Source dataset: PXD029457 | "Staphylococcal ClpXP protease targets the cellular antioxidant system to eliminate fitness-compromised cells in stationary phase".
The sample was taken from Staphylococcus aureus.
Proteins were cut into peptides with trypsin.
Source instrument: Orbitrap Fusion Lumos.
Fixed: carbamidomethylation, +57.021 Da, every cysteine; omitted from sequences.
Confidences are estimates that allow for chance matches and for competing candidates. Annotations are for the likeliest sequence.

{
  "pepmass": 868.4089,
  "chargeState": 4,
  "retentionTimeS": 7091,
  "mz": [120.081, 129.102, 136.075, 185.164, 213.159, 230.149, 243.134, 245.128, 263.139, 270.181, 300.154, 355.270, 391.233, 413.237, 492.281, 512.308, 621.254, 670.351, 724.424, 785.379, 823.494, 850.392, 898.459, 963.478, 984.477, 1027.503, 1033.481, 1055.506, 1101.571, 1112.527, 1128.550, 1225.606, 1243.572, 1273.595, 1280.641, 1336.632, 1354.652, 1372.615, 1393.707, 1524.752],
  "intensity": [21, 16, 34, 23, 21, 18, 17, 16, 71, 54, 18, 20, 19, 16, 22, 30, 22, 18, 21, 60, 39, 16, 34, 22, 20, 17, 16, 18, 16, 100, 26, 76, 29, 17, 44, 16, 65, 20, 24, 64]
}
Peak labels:
F immonium 120.081
y1-H2O 129.102
Y immonium 136.075
y8+++ 300.154
y6 670.351
b7 724.424
y7 785.379
b8 823.494
y8 898.459
y9 1027.503
b10 1101.571
y10 1128.550
y11 1243.572
y12 1372.615
Shortlist:
1. LPIIGTEVYDESNEIDFYEDTEIN[Deamidated]GSHIEK, 0.90
Modifications: deamidation on N24
Calculated monoisotopic mass: 3469.5937 Da
Error: +3.7 ppm
Share of listed intensity explained: 30%
Bond coverage: 10 of 29
Protein match: Cell division protein FtsA (ftsA, P63764)
Protein positions: 78-107
Protein's organism: Staphylococcus aureus
Measured neutral mass: 3469.606 Da
Residues the ladder does not order: L1-E7, Y9-D10, E11-Y18, G25-K30